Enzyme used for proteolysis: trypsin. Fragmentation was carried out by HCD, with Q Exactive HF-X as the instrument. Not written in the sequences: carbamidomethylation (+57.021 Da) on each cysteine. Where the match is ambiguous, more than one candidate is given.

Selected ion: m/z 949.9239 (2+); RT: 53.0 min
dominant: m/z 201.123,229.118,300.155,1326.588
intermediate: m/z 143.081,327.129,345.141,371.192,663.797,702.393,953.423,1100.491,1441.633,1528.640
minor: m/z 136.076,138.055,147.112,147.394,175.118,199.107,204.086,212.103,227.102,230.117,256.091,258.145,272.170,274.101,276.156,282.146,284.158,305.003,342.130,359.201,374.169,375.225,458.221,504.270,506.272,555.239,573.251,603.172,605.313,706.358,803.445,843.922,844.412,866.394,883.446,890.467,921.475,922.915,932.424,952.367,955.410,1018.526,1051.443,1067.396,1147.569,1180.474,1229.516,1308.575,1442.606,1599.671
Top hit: DIAASDPEFSCTTEVEK, 99%
Elemental formula: C79H123N19O33S
Mass error: +4.3 ppm
Share of listed intensity explained: 79%
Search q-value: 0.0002
Neutral mass: 1897.833 Da
Matched peaks: 143.081: int. AA | 147.112: y(1) | 199.107: int. PE-28 | 201.123: a(2) | 227.102: int. PE | 229.118: b(2) | 256.091: int. ASD-18 | 258.145: y(2)-18 | 274.101: int. ASD | 276.156: y(2) | 282.146: b(3)-18 | 300.155: b(3) | 342.130: int. DPE | 345.141: int. AASD | 371.192: b(4) | 374.169: int. PEF | 375.225: y(3) | 458.221: b(5) | 504.270: y(4) | 555.239: b(6)-18 | 573.251: b(6) | 605.313: y(5) | 663.797: y(11)^2 | 706.358: y(6) | 866.394: y(7) | 953.423: y(8) | 1100.491: y(9) | 1229.516: y(10) | 1308.575: y(11)-18 | 1326.588: y(11) | 1441.633: y(12) | 1528.640: y(13) | 1599.671: y(14)